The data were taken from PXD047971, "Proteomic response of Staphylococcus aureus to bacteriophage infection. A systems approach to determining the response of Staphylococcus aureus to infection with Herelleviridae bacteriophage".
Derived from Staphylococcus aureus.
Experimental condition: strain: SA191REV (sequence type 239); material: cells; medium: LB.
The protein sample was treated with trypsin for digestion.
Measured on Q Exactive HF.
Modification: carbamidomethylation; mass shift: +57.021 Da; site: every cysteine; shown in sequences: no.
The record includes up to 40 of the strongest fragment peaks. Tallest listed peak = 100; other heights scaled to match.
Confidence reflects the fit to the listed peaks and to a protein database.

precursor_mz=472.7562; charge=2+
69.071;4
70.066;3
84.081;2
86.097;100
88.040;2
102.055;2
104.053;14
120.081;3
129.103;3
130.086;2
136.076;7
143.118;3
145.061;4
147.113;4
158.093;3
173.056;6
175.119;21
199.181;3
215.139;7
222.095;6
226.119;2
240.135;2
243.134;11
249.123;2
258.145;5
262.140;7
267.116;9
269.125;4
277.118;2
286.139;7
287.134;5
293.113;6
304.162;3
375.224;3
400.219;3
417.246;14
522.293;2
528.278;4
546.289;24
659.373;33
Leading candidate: DGIIELER - 99%
Modifications: none
Formula: C40H69N11O15
Theoretical neutral mass: 943.4975 Da
Neutral mass: 943.498 Da
Stretches of unproven order: D1-G2
Peak identities: 86.097: imm. L/I | 659.373: y5 | 546.289: y4 | 175.119: y1 | 417.246: y3 | 243.134: internal-IE | 286.139: b3 | 215.139: internal-IE-28 | 173.056: b2 | 258.145: a3 | 287.134: y2-17 | 528.278: y4-18 | 145.061: a2 | 304.162: y2 | 158.093: y1-17 | 400.219: y3-17 | 88.040: a1 | 102.055: imm. E